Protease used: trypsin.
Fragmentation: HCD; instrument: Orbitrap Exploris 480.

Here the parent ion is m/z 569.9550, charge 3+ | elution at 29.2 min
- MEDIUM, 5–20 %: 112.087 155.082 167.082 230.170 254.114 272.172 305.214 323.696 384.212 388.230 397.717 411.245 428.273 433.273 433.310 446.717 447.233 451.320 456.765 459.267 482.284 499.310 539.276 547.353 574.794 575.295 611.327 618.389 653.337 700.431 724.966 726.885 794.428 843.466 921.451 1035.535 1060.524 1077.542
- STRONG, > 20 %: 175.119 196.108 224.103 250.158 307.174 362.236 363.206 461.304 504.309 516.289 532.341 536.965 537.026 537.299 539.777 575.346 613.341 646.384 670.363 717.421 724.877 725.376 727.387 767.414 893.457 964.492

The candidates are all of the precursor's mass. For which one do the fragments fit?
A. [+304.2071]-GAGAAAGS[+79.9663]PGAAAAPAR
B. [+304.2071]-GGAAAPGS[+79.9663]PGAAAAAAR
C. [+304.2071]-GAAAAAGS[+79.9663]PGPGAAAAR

Candidate C, [+304.2071]-GAAAAAGS[+79.9663]PGPGAAAAR.

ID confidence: 0.99
Peaks accounted for:
- 575.346: b4+
- 670.363: y8+
- 646.384: b5+
- 537.299: prec-H3PO4+++
- 613.341: y7+
- 504.309: b3+
- 175.119: y1+
- 717.421: b6+
- 307.174: y7++
- 893.457: y11-H3PO4+
- 362.236: b1+
- 767.414: y9+
- 516.289: y6+
- 964.492: y12-H3PO4+
- 433.273: b2+
- 447.233: y11-H3PO4++
- 843.466: b8-H3PO4+
- 305.214: tag ion
- 112.087: R-NH3 immonium
- 388.230: y4+
- 384.212: y9++
- 155.082: int PG
- 459.267: y5+
- 618.389: a5+
- 653.337: y8-NH3+
- 547.353: a4+
- 1035.535: y13-H3PO4+